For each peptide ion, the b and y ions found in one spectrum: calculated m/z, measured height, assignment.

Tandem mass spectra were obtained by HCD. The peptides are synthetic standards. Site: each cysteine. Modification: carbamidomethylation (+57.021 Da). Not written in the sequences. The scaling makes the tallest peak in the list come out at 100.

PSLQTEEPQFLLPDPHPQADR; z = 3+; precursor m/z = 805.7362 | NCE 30
175.119 7 y1+
185.092 9 b2+
290.146 1 y2+
293.651 2 y5++
298.176 5 b3+
361.183 3 y3+
362.180 6 y6++
410.707 53 y7++
426.235 14 b4+
468.220 2 y8++
489.242 1 y4+
516.747 24 y9++
527.282 4 b5+
573.289 9 y10++
586.294 61 y5+
629.831 1 y11++
656.325 8 b6+
703.365 1 y12++
723.353 3 y6+
785.368 28 b7+
815.920 11 y14++
820.406 100 y7+
880.442 2 y15++
882.420 2 b8+
915.457 1 b16++
935.433 4 y8+
944.963 1 y16++
995.487 4 y17++
1010.479 25 b9+
1032.486 68 y9+
1059.516 2 y18++
1116.058 1 y19++
1145.570 12 y10+
1157.547 15 b10+
1159.574 2 y20++
1258.654 4 y11+
1270.631 6 b11+
1383.715 3 b12+
1405.722 2 y12+
1595.795 2 b14+
1630.834 1 y14+

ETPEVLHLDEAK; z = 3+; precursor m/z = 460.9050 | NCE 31
147.113 36 y1+
218.150 58 y2+
231.098 20 b2+
347.193 14 y3+
356.685 29 y6++
413.227 20 y7++
460.248 3 b8++
462.219 32 y4+
462.761 30 y8++
527.282 44 y9++
575.304 55 y5+
575.809 100 y10++
626.333 2 y11++
712.362 57 y6+
825.446 43 y7+
924.515 35 y8+
1053.557 17 y9+

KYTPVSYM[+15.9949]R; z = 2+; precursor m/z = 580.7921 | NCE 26
175.119 2 y1+
292.166 28 b2+
384.689 12 y6++
393.213 32 b3+
435.213 12 y7++
589.334 4 b5+
671.318 4 y5+
768.371 100 y6+
869.419 68 y7+
1032.482 52 y8+

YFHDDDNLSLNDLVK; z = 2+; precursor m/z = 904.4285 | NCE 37
147.113 100 y1+
246.181 76 y2+
311.139 6 b2+
359.265 36 y3+
448.198 76 b3+
454.164 4 b7++
474.292 27 y4+
554.223 5 b9++
563.225 25 b4+
588.335 37 y5+
678.252 16 b5+
701.419 15 y6+
749.363 27 y13++
788.451 41 y7+
793.279 26 b6+
901.535 7 y8+
907.322 63 b7+
1015.578 14 y9+
1020.406 45 b8+
1107.438 29 b9+
1130.605 10 y10+
1220.522 7 b10+
1245.632 17 y11+
1334.565 6 b11+
1360.659 23 y12+
1449.592 18 b12+
1497.718 5 y13+

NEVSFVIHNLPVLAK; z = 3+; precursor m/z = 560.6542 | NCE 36
147.113 67 y1+
218.150 71 y2+
244.093 100 b2+
331.234 48 y3+
343.161 22 b3+
430.302 8 y4+
446.274 73 y8++
502.816 28 y9++
527.355 96 y5+
552.350 14 y10++
625.885 14 y11++
640.439 25 y6+
669.401 33 y12++
718.935 7 y13++
754.482 59 y7+
783.456 7 y14++
891.541 72 y8+
1004.625 36 y9+
1103.693 8 y10+

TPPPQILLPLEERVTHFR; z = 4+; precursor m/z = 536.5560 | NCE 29
175.119 1 y1+
199.108 1 b2+
296.160 1 b3+
322.187 1 y2+
393.213 1 b4+
408.235 1 y6++
428.567 22 y10+++
459.246 1 y3+
466.261 2 y11+++
472.757 3 y7++
521.272 7 b5+
537.278 8 y8++
560.294 1 y4+
593.820 6 y9++
616.688 1 y15+++
634.356 19 b6+
642.346 100 y10++
649.039 10 y16+++
659.362 1 y5+
681.390 1 y17+++
698.888 18 y11++
747.440 13 b7+
755.430 7 y12++
811.972 2 y13++
815.464 1 y6+
860.524 3 b8+
944.506 1 y7+